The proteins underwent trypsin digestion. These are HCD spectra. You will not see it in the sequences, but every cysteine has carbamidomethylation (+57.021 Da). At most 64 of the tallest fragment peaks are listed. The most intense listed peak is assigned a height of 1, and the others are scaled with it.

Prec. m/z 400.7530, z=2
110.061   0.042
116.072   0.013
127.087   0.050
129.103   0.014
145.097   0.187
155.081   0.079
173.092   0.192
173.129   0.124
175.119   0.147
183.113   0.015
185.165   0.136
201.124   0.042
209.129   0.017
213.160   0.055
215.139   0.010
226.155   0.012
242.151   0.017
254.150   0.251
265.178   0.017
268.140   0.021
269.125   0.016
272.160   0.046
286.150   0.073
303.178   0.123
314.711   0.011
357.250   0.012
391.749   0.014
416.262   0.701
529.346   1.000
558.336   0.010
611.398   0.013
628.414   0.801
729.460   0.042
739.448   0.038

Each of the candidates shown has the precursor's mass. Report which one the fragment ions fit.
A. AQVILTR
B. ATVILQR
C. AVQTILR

B
b and y ion matches: 2 for A, 10 for B and 2 for C.

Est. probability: 99%
Fragment assignments:
y1	175.12
y2	303.18
y3	416.26
y4	529.35
y4^2+	265.18
y5	628.41
y5^2+	314.71
y6	729.46
b2	173.09
b3	272.16
y2-NH3	286.15
b2-H2O	155.08
b3-H2O	254.15
a2	145.10
prec-H2O^2+	391.75
int. TV-CO	173.13
int. TV-H2O	183.11
int. VI-CO	185.17
int. TV	201.12
int. VI	213.16
int. LQ	242.15